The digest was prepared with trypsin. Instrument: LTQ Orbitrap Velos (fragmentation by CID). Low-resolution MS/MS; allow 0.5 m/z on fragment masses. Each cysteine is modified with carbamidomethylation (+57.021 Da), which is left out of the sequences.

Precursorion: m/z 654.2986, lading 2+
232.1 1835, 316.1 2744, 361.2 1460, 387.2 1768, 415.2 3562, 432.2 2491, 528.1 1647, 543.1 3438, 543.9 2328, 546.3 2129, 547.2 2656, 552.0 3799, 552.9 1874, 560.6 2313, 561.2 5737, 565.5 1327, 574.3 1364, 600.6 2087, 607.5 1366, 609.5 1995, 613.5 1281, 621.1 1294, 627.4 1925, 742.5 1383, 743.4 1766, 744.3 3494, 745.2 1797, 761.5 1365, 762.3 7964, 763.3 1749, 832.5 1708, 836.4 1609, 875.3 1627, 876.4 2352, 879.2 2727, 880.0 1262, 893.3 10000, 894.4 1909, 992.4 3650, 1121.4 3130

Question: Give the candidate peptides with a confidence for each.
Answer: SVEVMNTDAEGR, high

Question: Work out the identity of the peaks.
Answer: y2 at 232.1 | y3 at 361.2 | y4 at 432.2 | y5 at 547.2 | y7 at 762.3 | y8 at 893.3 | y9 at 992.4 | y10 at 1121.4 | y10 2+ at 561.2 | b3 at 316.1 | b4 at 415.2 | b5 at 546.3 | b7 at 761.5 | b8 at 876.4 | b7-H2O at 743.4 | a4 at 387.2 | b7-NH3 or y7-H2O at 744.3 | y7 M+1 at 763.3 | y8 M+1 at 894.4

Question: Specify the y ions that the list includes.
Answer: y2, y3, y4, y5, y7, y8, y9 and y10.

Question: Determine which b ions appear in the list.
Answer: b3, b4, b5, b7 and b8.

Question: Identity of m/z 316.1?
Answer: The ion b3 accounts for m/z 316.1: the first 3 residues (SVE), charge 1+.